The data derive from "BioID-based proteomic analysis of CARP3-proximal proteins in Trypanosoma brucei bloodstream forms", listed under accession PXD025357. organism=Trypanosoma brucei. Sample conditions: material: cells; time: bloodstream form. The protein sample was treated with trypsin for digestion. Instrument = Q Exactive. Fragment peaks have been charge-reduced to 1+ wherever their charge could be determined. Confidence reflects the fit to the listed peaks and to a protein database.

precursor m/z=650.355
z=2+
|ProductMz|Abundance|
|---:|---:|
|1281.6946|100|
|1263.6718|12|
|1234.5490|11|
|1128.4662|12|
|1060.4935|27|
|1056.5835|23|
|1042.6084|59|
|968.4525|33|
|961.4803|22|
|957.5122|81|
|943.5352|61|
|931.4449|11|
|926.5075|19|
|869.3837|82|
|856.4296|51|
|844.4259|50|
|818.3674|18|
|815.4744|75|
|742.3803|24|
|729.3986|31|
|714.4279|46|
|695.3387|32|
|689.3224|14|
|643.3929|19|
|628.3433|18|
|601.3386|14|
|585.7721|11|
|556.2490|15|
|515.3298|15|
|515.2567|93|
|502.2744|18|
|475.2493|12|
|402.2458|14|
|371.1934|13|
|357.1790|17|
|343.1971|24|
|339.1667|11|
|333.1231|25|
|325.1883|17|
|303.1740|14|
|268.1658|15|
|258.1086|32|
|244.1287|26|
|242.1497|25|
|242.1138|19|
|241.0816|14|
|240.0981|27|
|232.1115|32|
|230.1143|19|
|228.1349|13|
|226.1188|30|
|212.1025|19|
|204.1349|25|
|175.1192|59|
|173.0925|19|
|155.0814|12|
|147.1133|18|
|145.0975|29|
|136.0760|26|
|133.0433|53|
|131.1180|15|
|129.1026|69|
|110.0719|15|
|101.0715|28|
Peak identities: {"175.1192": "y1 +R", "303.1740": "y2 +Q", "402.2458": "y3 +V", "515.3298": "y4 +L", "643.3929": "y5 +Q", "714.4279": "y6 +A", "815.4744": "y7 +T", "943.5352": "y8 +Q", "1042.6084": "y9 +V", "258.1086": "b2 +QE", "357.1790": "b3 +V", "926.5075": "y8-NH3", "240.0981": "b2-H2O", "241.0816": "b2-NH3", "339.1667": "b3-H2O", "101.0715": "a1", "230.1143": "a2"}
Top candidate: QEVQTAQLVQR
Confidence in the match: firm
Formula: C54H94N18O19
Theoretical neutral mass: 1298.6943 Da
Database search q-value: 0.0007
Taxon: Trypanosoma brucei
Measured neutral mass: 1298.695 Da
Order not shown by the fragments: Q1-E2